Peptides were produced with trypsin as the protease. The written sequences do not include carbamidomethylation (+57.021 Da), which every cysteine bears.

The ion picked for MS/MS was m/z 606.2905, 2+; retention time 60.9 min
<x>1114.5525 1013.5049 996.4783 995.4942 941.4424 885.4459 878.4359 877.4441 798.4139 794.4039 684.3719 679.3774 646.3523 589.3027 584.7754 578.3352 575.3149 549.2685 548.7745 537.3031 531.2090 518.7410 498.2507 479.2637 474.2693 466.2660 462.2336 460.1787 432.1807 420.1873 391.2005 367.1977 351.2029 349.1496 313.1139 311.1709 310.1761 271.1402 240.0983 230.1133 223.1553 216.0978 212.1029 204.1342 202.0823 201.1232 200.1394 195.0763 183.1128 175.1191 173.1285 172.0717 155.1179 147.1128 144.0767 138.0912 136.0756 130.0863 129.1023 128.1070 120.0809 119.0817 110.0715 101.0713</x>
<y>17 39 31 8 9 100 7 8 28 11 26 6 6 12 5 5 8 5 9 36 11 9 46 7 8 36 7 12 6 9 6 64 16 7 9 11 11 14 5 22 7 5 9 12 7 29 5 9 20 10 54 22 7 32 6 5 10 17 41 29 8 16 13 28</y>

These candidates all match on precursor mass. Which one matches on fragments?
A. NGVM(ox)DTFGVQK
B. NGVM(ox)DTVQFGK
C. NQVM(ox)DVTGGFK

Answer: B

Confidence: secure
Ions assigned:
147.1128  y1
204.1342  y2
351.2029  y3
479.2637  y4
578.3352  y5
679.3774  y6
794.4039  y7
941.4424  y8
549.2685  y10^2+
172.0717  b2
271.1402  b3
129.1023  y1-H2O
130.0863  y1-NH3
462.2336  y4-NH3
877.4441  y8-CH4SO
144.0767  a2
101.0713  imm(Q)
120.0809  imm(F)